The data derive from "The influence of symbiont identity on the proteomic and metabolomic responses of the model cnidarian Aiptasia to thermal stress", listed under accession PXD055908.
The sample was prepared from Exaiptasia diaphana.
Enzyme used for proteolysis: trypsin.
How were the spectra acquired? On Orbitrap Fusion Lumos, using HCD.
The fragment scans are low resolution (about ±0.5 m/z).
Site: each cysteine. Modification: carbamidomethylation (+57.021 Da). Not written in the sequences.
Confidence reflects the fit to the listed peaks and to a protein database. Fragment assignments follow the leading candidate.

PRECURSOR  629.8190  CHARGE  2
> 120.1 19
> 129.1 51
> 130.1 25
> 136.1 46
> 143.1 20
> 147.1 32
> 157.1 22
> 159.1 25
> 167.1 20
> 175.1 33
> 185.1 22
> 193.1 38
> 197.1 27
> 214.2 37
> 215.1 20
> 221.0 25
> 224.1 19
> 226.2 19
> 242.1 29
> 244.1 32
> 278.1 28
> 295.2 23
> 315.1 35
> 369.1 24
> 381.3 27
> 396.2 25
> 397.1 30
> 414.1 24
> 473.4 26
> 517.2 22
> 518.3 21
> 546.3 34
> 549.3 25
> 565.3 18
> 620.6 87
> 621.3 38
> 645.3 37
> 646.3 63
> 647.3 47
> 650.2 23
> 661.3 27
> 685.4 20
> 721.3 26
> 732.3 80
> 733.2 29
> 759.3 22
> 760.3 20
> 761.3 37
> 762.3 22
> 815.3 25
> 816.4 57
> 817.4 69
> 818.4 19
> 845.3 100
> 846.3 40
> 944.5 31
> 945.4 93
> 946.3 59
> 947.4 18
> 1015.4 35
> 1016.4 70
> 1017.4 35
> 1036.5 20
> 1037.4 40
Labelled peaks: 175.1 y1 +R; 546.3 y4 +LEE; 661.3 y5 +D; 732.3 y6 +A; 845.3 y7 +I; 944.5 y8 +V; 1015.4 y9 +A; 244.1 b2 +QD; 315.1 b3 +A; 414.1 b4 +V; 157.1 y1-H2O; 396.2 b4-H2O; 397.1 b4-NH3; 620.6 precursor-H2O++; 733.2 y6 M+1; 846.3 y7 M+1
Ranked matches:
  QDAVIADLEER, 0.99
Monoisotopic mass: 1257.6201 Da
Precursor error: +2.7 ppm
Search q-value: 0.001
Protein: Uncharacterized protein (A0A913XA20)
Protein positions: 1028-1038
Protein's organism: Exaiptasia diaphana
Order taken from the database: Q1-D2, L8-E10